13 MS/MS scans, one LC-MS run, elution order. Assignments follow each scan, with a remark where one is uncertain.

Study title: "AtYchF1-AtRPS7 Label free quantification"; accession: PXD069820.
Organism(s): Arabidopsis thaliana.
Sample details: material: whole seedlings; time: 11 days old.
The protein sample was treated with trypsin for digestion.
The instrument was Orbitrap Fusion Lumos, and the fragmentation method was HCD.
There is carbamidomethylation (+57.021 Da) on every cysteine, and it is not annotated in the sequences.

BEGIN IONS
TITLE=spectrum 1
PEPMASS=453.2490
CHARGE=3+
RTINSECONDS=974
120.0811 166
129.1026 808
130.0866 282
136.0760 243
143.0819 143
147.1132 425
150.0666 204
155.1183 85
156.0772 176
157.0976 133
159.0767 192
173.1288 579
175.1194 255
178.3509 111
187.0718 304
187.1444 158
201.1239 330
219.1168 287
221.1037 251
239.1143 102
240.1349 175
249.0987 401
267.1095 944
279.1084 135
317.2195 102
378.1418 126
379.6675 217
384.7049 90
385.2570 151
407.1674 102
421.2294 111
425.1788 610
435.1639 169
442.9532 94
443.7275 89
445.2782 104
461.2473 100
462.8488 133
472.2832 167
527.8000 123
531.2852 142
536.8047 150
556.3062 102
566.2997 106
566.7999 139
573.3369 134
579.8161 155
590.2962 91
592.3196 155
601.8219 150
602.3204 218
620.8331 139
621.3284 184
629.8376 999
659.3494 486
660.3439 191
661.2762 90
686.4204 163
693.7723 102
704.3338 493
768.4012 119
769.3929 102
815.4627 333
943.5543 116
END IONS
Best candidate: VGEEKEIQQGLK
Estimated confidence: near certain
Other contenders: nothing close
Theoretical neutral mass: 1356.7249 Da
Error: +0.2 ppm
Intensity explained: 32%
Residues whose order the peaks leave open: G10-L11
Peak assignments:
129.1026	a2+
130.0866	y1-NH3+
147.1132	y1+
157.0976	b2+
317.2195	y3+
445.2782	y4+
472.2832	y8++
527.8000	y9-H2O++
536.8047	y9++
556.3062	y5-NH3+
573.3369	y5+
592.3196	y10-H2O++
620.8331	y11-H2O++
621.3284	y11-NH3++
629.8376	y11++
686.4204	y6+
815.4627	y7+
943.5543	y8+

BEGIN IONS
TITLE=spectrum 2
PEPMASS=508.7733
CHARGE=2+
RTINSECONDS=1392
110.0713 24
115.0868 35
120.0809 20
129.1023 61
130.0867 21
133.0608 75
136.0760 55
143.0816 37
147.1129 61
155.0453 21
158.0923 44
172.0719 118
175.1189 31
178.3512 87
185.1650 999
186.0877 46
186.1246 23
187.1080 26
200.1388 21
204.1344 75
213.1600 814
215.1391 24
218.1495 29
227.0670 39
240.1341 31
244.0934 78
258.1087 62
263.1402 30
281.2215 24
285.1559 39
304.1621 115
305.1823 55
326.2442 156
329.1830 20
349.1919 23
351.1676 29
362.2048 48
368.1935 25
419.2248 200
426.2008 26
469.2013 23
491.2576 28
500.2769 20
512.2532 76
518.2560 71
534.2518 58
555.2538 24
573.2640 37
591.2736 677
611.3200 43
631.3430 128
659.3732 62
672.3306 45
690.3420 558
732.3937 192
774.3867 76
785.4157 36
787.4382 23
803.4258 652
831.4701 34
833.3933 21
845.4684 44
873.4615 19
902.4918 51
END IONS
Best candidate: GNLTIVDER
Estimated confidence: very likely
Other contenders: nothing close
Theoretical neutral mass: 1015.5298 Da
Error: +2.2 ppm
Intensity explained: 12%
Residues whose order the peaks leave open: G1-N2, V6-D7
Peak assignments:
155.0453	b2-NH3+
158.0923	y1-NH3+
172.0719	b2+
175.1189	y1+
285.1559	b3+
304.1621	y2+
368.1935	b4-H2O+
518.2560	y4+
631.3430	y5+
732.3937	y6+
845.4684	y7+
Probably mixed in: DQYVYMAK (2+), giving y1+ 147.1129, y2+ 218.1495, b2+ 244.0934, y3+ 349.1919, y4+ 512.2532, y5+ 611.3200, y6+ 774.3867

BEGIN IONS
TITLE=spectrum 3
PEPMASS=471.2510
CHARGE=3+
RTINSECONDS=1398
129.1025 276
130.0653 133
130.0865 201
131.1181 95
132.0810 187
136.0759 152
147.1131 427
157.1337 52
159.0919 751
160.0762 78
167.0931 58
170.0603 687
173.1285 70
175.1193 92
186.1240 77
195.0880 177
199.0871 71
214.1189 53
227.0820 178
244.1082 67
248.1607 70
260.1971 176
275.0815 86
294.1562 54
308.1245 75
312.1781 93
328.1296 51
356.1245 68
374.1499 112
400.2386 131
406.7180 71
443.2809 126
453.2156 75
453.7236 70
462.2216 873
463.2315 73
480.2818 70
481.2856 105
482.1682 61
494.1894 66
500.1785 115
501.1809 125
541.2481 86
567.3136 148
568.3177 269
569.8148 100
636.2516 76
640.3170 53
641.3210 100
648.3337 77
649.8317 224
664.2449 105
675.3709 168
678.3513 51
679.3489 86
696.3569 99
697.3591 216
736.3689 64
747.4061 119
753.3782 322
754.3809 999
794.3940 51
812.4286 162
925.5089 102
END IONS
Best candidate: LCNVLHANELTK
Estimated confidence: near certain
Other contenders: nothing close
Theoretical neutral mass: 1410.7289 Da
Error: +1.6 ppm
Intensity explained: 20%
Residues whose order the peaks leave open: N3-V4, A7-L10
Peak assignments:
129.1025	y1-H2O+
130.0865	y1-NH3+
147.1131	y1+
248.1607	y2+
294.1562	y5-NH3++
406.7180	y7++
453.2156	b8-NH3++
569.8148	y10++
641.3210	y11-NH3++
649.8317	y11++
675.3709	y6+
812.4286	y7+
925.5089	y8+
Probably mixed in: WGESGYIK (2+), giving b2+ 244.1082, y2+ 260.1971, y4+ 480.2818, y5+ 567.3136, y6+ 696.3569, y7+ 753.3782

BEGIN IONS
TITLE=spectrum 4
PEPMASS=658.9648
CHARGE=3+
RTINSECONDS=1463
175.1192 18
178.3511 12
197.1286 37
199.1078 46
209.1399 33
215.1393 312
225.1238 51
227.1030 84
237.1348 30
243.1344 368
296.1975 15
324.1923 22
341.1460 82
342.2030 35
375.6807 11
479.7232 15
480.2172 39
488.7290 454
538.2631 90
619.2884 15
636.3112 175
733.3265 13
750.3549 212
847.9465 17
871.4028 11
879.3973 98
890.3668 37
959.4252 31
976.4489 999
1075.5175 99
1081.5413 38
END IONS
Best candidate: QENWSLSCVSHNETQR
Estimated confidence: toss-up
Other contenders: nothing close
Peak assignments:
175.1192	y1+
871.4028	y7+
Probably mixed in: EIVPENPNSYR (2+), giving b2+ 243.1344, b3+ 342.2030, y5+ 636.3112, y6+ 750.3549, y7+ 879.3973, y8+ 976.4489, y9+ 1075.5175

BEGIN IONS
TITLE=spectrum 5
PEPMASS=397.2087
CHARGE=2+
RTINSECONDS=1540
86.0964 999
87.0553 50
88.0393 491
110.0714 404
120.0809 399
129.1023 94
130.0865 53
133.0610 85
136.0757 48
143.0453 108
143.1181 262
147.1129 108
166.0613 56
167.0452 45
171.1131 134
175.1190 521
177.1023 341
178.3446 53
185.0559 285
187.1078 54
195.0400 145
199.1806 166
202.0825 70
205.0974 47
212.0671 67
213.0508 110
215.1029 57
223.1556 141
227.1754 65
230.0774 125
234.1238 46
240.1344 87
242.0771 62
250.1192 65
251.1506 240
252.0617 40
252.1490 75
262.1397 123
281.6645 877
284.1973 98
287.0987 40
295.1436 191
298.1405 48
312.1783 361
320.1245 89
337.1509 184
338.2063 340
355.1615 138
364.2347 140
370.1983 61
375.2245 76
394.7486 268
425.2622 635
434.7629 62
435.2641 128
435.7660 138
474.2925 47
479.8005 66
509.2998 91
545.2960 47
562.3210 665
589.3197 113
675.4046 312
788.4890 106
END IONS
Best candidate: GFDVIDK
Estimated confidence: very likely
Other contenders: nothing close
Theoretical neutral mass: 792.4018 Da
Error: +1.4 ppm
Intensity explained: 26%
Residues whose order the peaks leave open: G1-F2
Peak assignments:
86.0964	imm L/I
88.0393	imm D
120.0809	imm F
129.1023	y1-H2O+
130.0865	y1-NH3+
147.1129	y1+
177.1023	a2+
205.0974	b2+
262.1397	y2+
320.1245	b3+
375.2245	y3+
474.2925	y4+
589.3197	y5+
Probably mixed in: DNGLLLHIHR (3+), giving y1+ 175.1190, b2+ 230.0774, b3+ 287.0987, y2+ 312.1783, y3+ 425.2622, y4+ 562.3210, y5+ 675.4046, y6+ 788.4890

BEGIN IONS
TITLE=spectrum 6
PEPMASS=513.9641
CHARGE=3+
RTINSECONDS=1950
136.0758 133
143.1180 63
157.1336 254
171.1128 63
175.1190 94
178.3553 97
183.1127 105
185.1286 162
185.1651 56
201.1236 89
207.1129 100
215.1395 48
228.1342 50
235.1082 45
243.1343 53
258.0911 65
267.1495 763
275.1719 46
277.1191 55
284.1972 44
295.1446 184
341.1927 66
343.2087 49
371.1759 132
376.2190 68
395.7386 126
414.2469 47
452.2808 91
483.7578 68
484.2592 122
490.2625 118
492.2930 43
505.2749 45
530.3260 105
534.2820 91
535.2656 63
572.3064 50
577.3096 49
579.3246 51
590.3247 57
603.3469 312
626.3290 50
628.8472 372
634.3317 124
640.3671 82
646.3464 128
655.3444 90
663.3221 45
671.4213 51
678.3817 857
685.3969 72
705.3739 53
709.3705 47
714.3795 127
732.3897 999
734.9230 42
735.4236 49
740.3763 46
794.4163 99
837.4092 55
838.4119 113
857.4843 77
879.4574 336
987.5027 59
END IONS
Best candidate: ALVIRPVQQWSSR
Estimated confidence: near certain
Other contenders: nothing close
Theoretical neutral mass: 1538.8681 Da
Error: +1.5 ppm
Intensity explained: 25%
Residues whose order the peaks leave open: P6-Q8, W10-S12
Peak assignments:
157.1336	a2+
175.1190	y1+
185.1286	b2+
284.1972	b3+
535.2656	y4+
572.3064	y9++
628.8472	y10++
663.3221	y5+
678.3817	y11++
734.9230	y12++
735.4236	y12++ iso1
987.5027	y8+
Probably mixed in: FFELNTGAK (2+), giving y3+ 275.1719, b2+ 295.1446, y4+ 376.2190, y5+ 490.2625, y6+ 603.3469, y7+ 732.3897, y8+ 879.4574

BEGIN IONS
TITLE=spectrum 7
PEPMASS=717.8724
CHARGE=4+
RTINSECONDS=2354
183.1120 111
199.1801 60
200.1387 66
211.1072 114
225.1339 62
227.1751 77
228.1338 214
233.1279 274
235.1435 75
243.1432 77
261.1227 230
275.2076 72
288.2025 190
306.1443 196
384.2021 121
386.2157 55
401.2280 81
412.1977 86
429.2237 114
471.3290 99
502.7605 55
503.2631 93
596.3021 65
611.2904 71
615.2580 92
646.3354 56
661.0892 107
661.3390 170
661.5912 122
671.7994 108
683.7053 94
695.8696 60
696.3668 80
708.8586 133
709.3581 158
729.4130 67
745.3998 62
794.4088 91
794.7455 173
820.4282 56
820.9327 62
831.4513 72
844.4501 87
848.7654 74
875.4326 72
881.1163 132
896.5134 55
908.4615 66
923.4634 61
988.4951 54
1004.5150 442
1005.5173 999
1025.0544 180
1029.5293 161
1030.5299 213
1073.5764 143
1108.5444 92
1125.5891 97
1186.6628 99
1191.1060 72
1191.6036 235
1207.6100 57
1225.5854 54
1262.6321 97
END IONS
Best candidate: INPYMSNPCHIELILSEKEEPVKK
Estimated confidence: very likely
Other contenders: nothing close
Theoretical neutral mass: 2867.4561 Da
Error: +1.5 ppm
Intensity explained: 28%
Residues whose order the peaks leave open: I1-N2, S6-N7, P8-C9, H10-I14, S16-K18, P21-V22
Peak assignments:
200.1387	a2+
211.1072	b2-NH3+
228.1338	b2+
275.2076	y2+
471.3290	y4+
661.0892	y22++++
661.3390	y22++++ iso1
661.5912	y22++++ iso2
683.7053	y17+++
729.4130	y6+
794.4088	y20+++
794.7455	y20+++ iso1
848.7654	y21+++
881.1163	y22+++
896.5134	y15++
1025.0544	y17++
1073.5764	y9+
1125.5891	y19++
1186.6628	y10+
1191.1060	y20++

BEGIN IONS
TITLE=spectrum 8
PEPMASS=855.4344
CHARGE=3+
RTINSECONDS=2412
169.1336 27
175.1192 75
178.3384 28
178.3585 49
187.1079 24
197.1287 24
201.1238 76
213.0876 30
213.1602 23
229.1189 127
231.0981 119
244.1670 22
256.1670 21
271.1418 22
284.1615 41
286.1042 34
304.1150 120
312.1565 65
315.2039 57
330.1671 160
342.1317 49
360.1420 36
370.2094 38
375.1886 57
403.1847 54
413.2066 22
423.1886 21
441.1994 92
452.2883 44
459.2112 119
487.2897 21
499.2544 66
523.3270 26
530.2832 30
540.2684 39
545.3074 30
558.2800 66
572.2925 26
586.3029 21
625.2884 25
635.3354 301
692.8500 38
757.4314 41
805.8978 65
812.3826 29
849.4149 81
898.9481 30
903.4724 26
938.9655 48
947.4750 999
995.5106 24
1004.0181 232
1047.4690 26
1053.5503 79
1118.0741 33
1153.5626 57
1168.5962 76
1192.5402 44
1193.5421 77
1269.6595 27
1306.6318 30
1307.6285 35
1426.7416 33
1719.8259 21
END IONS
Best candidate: VETEVIPVSPEDVPNREEQLER
Estimated confidence: near certain
Other contenders: nothing close
Theoretical neutral mass: 2563.2766 Da
Error: +1.9 ppm
Intensity explained: 76%
Residues whose order the peaks leave open: V1-E2, P10-E11, V13-E18, Q19-E21
Peak assignments:
169.1336	int. PV-CO
175.1192	y1+
187.1079	int. VS
197.1287	int. PV
201.1238	a2+
213.0876	int. ET-H2O
213.1602	int. VI
229.1189	b2+
231.0981	int. ET
284.1615	int. PVS
312.1565	b3-H2O+
330.1671	b3+
342.1317	int. PED
360.1420	int. ETE
413.2066	int. VSPE
441.1994	b4-H2O+
459.2112	b4+
530.2832	a5+
540.2684	b5-H2O+
545.3074	y4+
558.2800	b5+
625.2884	int. PVSPED
635.3354	y10++
692.8500	y11++
805.8978	y13++
849.4149	y14++
898.9481	y15++
938.9655	y16-NH3++
947.4750	y16++
995.5106	y17-NH3++
1004.0181	y17++
1053.5503	y18++
1118.0741	y19++
1153.5626	y9-NH3+
1168.5962	y20++
1269.6595	y10+

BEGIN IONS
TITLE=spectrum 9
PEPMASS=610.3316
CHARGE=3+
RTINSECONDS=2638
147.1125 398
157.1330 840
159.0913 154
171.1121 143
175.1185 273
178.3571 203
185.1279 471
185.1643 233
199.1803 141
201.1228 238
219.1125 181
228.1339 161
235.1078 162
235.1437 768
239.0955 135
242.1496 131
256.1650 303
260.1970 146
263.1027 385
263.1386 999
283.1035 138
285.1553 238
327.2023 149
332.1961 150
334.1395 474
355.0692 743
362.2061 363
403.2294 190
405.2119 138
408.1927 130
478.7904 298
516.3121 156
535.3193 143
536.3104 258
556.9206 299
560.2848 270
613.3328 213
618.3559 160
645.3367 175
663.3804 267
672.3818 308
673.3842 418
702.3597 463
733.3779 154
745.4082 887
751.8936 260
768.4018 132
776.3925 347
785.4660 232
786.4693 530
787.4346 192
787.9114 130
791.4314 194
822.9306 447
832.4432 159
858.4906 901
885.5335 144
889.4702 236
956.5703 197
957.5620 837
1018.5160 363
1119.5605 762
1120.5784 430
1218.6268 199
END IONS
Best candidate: AIAAVNAVTGEVDKLSDR
Estimated confidence: near certain
Other contenders: nothing close
Theoretical neutral mass: 1827.9690 Da
Error: +2.1 ppm
Intensity explained: 29%
Residues whose order the peaks leave open: A1-I2, G10-E11, K14-D17
Peak assignments:
157.1330	a2+
175.1185	y1+
185.1279	b2+
242.1496	int. AAV
256.1650	b3+
285.1553	int. AVN
327.2023	b4+
560.2848	y10++
618.3559	y5+
645.3367	y12++
702.3597	y13++
733.3779	y6+
751.8936	y14++
822.9306	y16++
832.4432	y7+
1018.5160	y9+
1119.5605	y10+
1218.6268	y11+
Probably mixed in: VYVIGEEGILK (2+), giving y1+ 147.1125, y2+ 260.1970, b2+ 263.1386, b3+ 362.2061, y7+ 745.4082, y8+ 858.4906, y9+ 957.5620

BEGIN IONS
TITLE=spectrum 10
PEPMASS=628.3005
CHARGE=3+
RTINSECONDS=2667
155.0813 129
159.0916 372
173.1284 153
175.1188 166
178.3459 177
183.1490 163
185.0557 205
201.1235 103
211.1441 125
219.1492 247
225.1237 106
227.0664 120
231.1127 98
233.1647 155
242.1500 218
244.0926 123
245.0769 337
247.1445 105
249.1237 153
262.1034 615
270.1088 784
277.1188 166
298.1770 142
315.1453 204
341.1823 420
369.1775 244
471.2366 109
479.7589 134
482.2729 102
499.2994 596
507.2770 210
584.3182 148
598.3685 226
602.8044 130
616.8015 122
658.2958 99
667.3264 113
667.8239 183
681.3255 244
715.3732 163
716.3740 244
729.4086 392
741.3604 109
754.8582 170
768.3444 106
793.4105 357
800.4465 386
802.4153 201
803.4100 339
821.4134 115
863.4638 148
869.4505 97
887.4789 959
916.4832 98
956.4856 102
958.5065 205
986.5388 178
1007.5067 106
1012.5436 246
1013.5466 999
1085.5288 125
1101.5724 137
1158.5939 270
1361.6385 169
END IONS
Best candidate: FVSHLKEDEFEFIDQ
Estimated confidence: near certain
Other contenders: nothing close
Theoretical neutral mass: 1881.8785 Da
Error: +0.6 ppm
Intensity explained: 18%
Residues whose order the peaks leave open: F1-V2, S3-H4, K6-D8, D14-Q15
Peak assignments:
219.1492	a2+
244.0926	y2-H2O+
245.0769	y2-NH3+
247.1445	b2+
262.1034	y2+
471.2366	b4+
584.3182	b5+
616.8015	b10++
681.3255	b11++
754.8582	b12++
956.4856	b8+
1085.5288	b9+
1361.6385	b11+

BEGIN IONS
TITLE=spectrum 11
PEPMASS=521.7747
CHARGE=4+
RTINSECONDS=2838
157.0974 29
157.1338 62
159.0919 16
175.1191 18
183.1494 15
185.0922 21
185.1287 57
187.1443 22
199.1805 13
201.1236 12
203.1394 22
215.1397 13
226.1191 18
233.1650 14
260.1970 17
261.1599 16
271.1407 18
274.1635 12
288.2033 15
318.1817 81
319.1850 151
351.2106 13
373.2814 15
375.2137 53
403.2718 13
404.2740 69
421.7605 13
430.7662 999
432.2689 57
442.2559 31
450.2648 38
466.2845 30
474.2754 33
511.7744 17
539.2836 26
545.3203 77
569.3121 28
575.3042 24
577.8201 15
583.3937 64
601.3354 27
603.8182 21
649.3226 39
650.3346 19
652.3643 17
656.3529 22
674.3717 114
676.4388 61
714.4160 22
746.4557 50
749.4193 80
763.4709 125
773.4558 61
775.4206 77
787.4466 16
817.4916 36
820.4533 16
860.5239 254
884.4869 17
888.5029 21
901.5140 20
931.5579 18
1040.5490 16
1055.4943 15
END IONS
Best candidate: NKPLYSHSLPCIEAWLR
Estimated confidence: very likely
Other contenders: nothing close
Theoretical neutral mass: 2083.0673 Da
Error: +1.1 ppm
Intensity explained: 8%
Residues whose order the peaks leave open: N1-L9, I12-E13, A14-W15
Peak assignments:
159.0919	imm W
175.1191	y1+
226.1191	b2-NH3+
288.2033	y2+
511.7744	b9-H2O++
545.3203	y4+
569.3121	b10++
649.3226	b11++
656.3529	y5-H2O+
787.4466	y6+
1040.5490	b9+

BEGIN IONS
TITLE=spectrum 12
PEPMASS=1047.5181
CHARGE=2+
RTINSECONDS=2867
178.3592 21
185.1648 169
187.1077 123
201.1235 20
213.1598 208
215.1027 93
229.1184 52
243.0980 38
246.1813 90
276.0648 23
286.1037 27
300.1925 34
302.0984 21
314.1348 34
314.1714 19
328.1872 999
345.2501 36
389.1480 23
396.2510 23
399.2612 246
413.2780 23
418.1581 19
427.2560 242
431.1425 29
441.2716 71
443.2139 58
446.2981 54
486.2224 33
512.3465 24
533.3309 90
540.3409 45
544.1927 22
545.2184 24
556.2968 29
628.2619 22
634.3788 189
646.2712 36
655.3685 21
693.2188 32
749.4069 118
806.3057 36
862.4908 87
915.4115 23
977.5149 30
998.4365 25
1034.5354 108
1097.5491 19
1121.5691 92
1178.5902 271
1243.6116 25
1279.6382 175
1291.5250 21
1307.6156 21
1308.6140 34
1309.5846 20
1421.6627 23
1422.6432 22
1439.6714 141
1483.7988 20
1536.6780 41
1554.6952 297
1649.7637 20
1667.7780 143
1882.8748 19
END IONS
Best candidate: VLDVIDCTGSGDIDTSTVVK
Estimated confidence: near certain
Other contenders: nothing close
Theoretical neutral mass: 2093.0198 Da
Error: +0.9 ppm
Intensity explained: 86%
Residues whose order the peaks leave open: V1-L2, V19-K20
Peak assignments:
185.1648	a2+
187.1077	int. DV-CO
201.1235	int. TV
213.1598	b2+
215.1027	int. DV
229.1184	int. LD
246.1813	y2+
276.0648	int. DC
300.1925	a3+
328.1872	b3+
345.2501	y3+
389.1480	int. IDC
399.2612	a4+
427.2560	b4+
441.2716	int. LDVI
443.2139	int. DVID
446.2981	y4+
512.3465	a5+
533.3309	y5+
540.3409	b5+
634.3788	y6+
655.3685	b6+
749.4069	y7+
862.4908	y8+
977.5149	y9+
1034.5354	y10+
1121.5691	y11+
1178.5902	y12+
1279.6382	y13+
1421.6627	y14-H2O+
1422.6432	y14-NH3+
1439.6714	y14+
1536.6780	y15-H2O+
1554.6952	y15+
1649.7637	y16-H2O+
1667.7780	y16+

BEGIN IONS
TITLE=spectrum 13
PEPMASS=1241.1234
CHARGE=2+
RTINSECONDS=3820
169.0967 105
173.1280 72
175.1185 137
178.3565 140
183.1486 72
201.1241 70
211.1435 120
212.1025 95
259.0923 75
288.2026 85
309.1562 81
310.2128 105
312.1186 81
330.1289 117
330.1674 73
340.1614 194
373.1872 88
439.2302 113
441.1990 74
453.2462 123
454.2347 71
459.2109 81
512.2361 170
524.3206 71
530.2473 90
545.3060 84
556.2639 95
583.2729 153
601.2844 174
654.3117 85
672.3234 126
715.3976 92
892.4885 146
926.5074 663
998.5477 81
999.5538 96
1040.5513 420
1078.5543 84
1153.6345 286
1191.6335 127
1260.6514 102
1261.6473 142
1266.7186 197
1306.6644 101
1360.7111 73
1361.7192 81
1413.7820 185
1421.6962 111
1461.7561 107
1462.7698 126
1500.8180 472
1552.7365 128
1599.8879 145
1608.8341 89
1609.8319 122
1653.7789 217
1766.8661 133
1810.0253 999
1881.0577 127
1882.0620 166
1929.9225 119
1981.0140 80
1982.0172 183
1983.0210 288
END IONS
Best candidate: VPNQLYLTMDDLADEFGIGTLR
Estimated confidence: near certain
Other contenders: nothing close
Theoretical neutral mass: 2480.2257 Da
Error: +2.6 ppm
Intensity explained: 15%
Residues whose order the peaks leave open: V1-Q4, A13-D14, E15-T20
Peak assignments:
175.1185	y1+
288.2026	y2+
439.2302	b4+
892.4885	y8+
1078.5543	y10+
1191.6335	y11+
1306.6644	y12+
1421.6962	y13+
1552.7365	y14+
1653.7789	y15+
1766.8661	y16+
1929.9225	y17+